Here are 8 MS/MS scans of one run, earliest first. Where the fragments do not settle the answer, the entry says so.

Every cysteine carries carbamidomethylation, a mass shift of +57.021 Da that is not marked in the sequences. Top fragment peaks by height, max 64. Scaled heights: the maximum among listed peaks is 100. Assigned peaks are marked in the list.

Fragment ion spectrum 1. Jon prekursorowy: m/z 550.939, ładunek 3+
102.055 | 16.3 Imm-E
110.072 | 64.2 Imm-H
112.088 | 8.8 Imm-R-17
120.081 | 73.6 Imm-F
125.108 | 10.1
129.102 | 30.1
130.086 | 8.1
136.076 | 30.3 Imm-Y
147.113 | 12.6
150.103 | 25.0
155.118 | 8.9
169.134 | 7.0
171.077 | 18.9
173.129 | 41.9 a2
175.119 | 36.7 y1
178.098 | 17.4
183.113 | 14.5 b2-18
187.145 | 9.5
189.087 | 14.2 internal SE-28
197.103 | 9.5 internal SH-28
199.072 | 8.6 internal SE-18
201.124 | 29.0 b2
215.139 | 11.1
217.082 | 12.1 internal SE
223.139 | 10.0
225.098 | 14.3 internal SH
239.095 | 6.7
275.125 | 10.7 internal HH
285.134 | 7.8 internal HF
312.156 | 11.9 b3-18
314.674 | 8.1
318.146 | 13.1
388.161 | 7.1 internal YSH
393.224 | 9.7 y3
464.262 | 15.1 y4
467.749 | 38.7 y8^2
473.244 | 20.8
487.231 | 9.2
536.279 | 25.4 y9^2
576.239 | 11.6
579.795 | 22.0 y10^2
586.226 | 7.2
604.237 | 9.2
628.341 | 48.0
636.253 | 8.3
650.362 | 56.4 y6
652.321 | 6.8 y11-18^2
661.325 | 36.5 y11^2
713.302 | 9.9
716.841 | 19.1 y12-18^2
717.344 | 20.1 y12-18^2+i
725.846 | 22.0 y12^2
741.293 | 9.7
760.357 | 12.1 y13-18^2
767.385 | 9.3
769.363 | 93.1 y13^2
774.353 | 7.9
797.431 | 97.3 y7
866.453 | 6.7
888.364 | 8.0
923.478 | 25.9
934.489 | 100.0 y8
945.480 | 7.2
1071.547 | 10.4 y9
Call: LSEYSHHFVSAFAR
Posterior probability: 99%
PTMs: none
Formula: C76H107N21O21
Calculated mass: 1649.7950 Da
Intensity explained: 72%
Bonds covered: 11 of 13

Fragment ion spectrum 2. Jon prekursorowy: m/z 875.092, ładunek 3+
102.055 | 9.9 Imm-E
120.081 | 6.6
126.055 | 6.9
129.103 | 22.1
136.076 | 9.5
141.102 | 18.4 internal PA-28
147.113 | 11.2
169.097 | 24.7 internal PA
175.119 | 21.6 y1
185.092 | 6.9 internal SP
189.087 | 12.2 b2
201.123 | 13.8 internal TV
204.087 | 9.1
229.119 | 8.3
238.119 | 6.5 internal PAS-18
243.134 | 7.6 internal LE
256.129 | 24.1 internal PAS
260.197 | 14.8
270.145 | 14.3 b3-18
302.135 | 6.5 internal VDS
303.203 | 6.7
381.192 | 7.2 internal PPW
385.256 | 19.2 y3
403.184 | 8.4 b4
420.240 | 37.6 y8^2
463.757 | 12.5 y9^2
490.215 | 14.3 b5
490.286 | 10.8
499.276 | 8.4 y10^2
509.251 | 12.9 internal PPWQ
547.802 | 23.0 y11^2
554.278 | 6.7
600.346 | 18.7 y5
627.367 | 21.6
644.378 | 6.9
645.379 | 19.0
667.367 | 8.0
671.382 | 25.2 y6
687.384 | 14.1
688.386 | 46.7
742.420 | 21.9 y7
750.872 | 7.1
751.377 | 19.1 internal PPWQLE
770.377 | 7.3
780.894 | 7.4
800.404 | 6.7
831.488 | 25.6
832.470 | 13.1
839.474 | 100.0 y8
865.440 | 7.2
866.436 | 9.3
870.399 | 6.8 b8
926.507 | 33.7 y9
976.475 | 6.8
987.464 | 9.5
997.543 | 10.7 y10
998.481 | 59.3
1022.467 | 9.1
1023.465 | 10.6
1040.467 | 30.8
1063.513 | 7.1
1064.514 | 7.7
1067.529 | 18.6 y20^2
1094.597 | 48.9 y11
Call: STVDSPPWQLESSDPASPAASQPLR
Posterior probability: 99%
PTMs: none
Formula: C113H175N31O41
Calculated mass: 2622.2562 Da
Intensity explained: 57%
Bonds covered: 13 of 24

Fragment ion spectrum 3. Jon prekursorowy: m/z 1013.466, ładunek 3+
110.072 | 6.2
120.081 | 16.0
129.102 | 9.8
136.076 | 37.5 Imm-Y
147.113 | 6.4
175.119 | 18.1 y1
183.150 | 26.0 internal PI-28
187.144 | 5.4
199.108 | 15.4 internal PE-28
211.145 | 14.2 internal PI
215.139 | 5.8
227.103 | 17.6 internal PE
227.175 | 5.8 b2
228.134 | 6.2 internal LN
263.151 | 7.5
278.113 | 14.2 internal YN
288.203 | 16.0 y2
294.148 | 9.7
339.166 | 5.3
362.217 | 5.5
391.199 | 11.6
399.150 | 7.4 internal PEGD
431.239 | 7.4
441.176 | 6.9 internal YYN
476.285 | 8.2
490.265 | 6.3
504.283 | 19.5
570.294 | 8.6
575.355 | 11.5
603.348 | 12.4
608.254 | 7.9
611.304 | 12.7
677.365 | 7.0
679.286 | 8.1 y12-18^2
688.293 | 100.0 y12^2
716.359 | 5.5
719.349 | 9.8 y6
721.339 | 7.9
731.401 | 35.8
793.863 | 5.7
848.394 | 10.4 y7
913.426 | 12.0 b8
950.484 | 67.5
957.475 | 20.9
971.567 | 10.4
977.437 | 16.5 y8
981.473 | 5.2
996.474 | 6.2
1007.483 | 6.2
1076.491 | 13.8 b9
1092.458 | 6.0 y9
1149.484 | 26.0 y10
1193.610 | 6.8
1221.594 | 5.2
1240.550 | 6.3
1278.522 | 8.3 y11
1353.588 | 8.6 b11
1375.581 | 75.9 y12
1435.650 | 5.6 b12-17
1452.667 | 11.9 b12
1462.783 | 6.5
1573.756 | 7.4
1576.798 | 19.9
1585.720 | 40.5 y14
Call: LLNQEEGEYYNVPIPEGDEEGNMELR selected as M+1
Posterior probability: 90%
PTMs: none
Formula: C130H197N33O49S
Calculated mass: 3036.3659 Da
Intensity explained: 57%
Bonds covered: 14 of 25

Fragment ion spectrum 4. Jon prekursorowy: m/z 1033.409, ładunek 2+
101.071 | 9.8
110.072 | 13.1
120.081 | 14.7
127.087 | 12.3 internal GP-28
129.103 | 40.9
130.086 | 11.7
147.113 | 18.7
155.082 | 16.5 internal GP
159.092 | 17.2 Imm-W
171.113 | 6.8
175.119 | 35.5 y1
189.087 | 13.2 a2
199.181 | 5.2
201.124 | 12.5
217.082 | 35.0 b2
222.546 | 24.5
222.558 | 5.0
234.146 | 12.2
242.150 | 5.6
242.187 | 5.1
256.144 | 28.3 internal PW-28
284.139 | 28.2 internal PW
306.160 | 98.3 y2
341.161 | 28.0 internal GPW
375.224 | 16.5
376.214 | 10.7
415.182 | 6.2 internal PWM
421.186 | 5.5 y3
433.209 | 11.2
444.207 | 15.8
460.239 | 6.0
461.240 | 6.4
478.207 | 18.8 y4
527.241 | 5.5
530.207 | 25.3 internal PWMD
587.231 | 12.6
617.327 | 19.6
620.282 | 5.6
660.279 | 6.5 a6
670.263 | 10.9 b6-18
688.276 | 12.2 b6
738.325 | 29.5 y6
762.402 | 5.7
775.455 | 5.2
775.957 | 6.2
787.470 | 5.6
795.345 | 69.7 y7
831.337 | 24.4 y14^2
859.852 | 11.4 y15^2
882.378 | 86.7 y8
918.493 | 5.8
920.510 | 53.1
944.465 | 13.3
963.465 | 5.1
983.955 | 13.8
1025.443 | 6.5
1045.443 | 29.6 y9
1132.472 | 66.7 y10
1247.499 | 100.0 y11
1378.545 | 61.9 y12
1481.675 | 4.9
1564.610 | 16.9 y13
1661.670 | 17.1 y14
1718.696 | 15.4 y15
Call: SEMGPWMDSYSGPYGDMR
Posterior probability: 99%
PTMs: none
Formula: C88H124N22O30S3
Calculated mass: 2064.8016 Da
Intensity explained: 69%
Bonds covered: 15 of 17

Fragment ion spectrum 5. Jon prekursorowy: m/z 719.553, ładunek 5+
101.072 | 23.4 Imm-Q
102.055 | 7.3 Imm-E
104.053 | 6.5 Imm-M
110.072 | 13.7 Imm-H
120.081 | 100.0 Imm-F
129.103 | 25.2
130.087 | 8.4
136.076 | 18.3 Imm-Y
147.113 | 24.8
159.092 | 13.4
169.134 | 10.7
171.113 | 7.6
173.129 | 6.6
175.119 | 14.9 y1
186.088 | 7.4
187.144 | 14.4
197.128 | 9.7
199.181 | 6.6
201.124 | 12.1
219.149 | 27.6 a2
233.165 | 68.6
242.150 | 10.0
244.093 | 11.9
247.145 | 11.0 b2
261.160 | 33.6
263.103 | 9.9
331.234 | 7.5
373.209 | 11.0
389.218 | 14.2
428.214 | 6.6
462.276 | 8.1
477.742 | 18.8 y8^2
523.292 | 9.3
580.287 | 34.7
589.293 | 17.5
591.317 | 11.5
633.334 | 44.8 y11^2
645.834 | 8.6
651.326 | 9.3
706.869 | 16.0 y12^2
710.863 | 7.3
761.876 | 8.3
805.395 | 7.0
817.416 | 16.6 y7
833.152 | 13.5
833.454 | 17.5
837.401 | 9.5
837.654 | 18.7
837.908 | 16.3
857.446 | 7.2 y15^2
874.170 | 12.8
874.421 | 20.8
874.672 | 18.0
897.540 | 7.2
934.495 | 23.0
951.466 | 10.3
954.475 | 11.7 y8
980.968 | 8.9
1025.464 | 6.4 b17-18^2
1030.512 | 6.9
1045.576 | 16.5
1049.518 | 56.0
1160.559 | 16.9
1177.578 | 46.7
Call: VFEMSQDKNLYHNLCTSLFPTIHGNDEVKR selected as M+1
Posterior probability: 60%

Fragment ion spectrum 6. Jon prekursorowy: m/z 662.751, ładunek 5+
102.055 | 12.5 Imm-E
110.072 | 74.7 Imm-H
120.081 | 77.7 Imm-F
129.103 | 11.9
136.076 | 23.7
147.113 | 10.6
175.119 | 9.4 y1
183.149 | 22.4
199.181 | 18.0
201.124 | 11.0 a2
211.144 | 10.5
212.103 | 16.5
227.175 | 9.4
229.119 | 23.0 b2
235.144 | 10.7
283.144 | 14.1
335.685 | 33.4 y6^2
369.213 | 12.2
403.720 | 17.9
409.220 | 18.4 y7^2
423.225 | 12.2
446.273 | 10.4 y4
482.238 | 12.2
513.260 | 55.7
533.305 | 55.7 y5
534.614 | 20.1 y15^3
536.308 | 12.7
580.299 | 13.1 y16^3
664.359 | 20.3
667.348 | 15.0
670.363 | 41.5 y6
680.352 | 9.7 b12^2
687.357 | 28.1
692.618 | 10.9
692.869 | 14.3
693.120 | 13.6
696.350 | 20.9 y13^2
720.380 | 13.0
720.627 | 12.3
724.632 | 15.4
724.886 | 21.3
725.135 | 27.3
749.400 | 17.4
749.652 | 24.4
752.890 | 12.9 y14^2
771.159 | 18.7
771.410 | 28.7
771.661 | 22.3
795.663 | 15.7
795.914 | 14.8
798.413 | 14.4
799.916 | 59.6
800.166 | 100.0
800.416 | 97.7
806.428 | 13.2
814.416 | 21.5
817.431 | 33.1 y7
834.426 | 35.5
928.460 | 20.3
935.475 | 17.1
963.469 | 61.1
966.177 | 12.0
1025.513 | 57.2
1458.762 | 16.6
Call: LN(+0.98)SVQSSERPLFLVHPIEGSTTVFHSLASR
Posterior probability: 90%
PTMs: deamidation on N2
Formula: C147H233N41O46
Calculated mass: 3308.7153 Da
Intensity explained: 30%
Bonds covered: 11 of 29

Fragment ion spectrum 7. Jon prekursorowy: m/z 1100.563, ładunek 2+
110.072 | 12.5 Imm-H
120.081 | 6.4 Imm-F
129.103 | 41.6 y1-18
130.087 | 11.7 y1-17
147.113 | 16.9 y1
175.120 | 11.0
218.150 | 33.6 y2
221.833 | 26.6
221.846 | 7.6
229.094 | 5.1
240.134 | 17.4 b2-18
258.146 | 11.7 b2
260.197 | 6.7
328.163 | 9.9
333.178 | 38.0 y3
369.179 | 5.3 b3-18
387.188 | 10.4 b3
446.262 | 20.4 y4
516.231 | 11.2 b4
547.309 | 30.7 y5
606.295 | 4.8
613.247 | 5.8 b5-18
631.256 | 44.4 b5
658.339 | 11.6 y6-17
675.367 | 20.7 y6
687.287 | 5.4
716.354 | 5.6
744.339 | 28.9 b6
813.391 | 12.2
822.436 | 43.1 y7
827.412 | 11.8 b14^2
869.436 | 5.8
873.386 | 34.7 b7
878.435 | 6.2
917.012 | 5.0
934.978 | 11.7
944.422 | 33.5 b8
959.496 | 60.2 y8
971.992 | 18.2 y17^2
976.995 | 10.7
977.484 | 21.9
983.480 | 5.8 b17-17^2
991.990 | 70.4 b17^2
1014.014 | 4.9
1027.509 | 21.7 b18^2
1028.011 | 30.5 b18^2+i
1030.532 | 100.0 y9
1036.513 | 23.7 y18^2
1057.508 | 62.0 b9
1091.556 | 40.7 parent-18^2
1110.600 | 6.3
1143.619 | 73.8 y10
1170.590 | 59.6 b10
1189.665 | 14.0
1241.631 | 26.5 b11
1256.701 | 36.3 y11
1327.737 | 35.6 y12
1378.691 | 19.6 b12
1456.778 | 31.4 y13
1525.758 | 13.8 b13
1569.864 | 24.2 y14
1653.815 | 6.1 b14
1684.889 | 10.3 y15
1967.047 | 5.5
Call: KEEEDLEALIAHFQTLDAK
Posterior probability: 99%
PTMs: none
Formula: C97H154N24O34
Calculated mass: 2199.1059 Da
Intensity explained: 87%
Bonds covered: 18 of 18

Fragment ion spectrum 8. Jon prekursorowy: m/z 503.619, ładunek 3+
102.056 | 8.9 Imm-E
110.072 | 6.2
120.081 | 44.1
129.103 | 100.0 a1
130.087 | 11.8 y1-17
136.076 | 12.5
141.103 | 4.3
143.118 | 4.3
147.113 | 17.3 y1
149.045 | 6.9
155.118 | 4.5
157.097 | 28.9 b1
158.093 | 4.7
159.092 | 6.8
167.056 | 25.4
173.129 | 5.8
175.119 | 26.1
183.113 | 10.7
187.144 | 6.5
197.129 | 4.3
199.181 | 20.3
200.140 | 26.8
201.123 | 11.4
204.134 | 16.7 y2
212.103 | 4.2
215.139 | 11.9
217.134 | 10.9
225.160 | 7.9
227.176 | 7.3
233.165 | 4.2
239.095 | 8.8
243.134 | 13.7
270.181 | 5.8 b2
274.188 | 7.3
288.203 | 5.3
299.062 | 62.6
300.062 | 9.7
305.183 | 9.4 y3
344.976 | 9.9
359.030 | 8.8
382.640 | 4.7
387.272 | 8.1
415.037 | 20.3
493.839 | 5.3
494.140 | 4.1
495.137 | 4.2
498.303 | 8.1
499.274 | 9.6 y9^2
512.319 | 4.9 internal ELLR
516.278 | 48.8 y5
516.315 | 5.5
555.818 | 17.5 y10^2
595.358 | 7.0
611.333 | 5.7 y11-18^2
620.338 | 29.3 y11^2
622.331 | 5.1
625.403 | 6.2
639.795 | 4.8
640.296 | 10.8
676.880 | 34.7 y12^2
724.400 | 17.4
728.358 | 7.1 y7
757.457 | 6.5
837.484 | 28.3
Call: (+43.01)-ILELLRPDPNTGK
Posterior probability: 99%
PTMs: carbamylation on the N-terminus
Formula: C66H113N19O21
Calculated mass: 1507.8358 Da
Intensity explained: 39%
Bonds covered: 9 of 12

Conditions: Source species: Homo sapiens. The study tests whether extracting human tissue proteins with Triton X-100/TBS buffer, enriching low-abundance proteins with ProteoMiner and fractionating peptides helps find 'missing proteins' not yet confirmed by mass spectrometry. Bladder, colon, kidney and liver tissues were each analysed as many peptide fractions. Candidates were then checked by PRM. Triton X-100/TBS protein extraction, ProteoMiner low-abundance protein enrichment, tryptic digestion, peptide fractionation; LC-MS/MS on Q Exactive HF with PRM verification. Sample details: material: bladder tissue; method: LC-MS/MS, Q Exactive HF. Digestion: trypsin. Tandem mass spectra were obtained by HCD.